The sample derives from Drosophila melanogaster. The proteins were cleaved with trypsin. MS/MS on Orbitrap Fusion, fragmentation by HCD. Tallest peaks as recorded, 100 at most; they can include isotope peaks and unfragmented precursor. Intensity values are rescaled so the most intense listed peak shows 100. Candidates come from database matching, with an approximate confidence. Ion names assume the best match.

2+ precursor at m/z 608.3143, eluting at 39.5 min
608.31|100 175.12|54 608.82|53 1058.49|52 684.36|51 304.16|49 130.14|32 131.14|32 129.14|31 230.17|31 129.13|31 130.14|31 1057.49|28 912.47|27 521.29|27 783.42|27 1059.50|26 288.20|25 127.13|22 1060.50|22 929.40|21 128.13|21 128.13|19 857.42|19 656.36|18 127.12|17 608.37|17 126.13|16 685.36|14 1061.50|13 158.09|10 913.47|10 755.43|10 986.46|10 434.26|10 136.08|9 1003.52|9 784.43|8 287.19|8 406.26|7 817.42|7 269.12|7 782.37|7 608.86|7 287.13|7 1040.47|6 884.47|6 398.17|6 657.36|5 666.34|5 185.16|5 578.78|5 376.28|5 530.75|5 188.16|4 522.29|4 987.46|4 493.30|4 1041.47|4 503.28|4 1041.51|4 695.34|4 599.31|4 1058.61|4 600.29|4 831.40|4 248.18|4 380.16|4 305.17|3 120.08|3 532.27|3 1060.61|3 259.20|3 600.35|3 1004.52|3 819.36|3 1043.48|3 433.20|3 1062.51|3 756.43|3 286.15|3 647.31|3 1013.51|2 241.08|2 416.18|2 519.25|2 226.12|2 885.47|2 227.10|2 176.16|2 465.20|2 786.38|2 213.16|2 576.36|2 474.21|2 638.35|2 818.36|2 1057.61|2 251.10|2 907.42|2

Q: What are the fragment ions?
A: 175.12 y1; 304.16 y2; 433.20 y3; 532.27 y4; 695.34 y5; 782.37 y6; 287.19 b1; 434.26 b2; 521.29 b3; 684.36 b4; 783.42 b5; 912.47 b6; 1041.51 b7; 158.09 y1-NH3; 286.15 y2-H2O; 287.13 y2-NH3; 416.18 y3-NH3; 503.28 b3-H2O; 666.34 b4-H2O; 259.20 a1; 406.26 a2; 493.30 a3; 656.36 a4; 755.43 a5; 884.47 a6; 1013.51 a7; 599.31 precursor-H2O++; 608.31 precursor++; 251.10 internal SY; 120.08 Imm-F; 136.08 Imm-Y; 230.17 cleaved tag; 126.13 reporter; 127.12 reporter; 127.13 reporter; 128.13 reporter; 128.13 reporter; 129.13 reporter; 129.14 reporter; 130.14 reporter; 130.14 reporter; 131.14 reporter; 305.17 y2 M+1; 522.29 b3 M+1; 608.82 precursor++ M+1; 657.36 a4 M+1; 685.36 b4 M+1; 756.43 a5 M+1; 784.43 b5 M+1; 885.47 a6 M+1; 913.47 b6 M+1

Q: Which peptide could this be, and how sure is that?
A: [+229.1629]-GFSYVEER (very high)

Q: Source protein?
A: IP21291p (CG14353-RA, B3DNI4), residues 257 to 264 (other genes whose proteins hold it: 1).

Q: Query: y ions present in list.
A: y1, y2, y3, y4, y5 and y6.

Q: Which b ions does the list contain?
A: b1, b2, b3, b4, b5, b6 and b7.